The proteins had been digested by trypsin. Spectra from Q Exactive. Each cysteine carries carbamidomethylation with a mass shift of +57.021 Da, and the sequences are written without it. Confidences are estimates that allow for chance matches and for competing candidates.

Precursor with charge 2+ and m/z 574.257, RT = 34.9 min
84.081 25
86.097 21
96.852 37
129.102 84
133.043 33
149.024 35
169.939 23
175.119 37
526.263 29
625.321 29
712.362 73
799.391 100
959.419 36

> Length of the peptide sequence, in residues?
10 amino acid residues.

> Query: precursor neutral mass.
Mass (neutral) 1146.499 Da, computed as (m/z − 1.00728) × 2.

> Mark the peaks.
175.119 y1, 526.263 y4, 625.321 y5, 712.362 y6, 799.391 y7, 959.419 y8, 133.043 imm(C(cam))

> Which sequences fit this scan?
TSCSSVSYTR - secure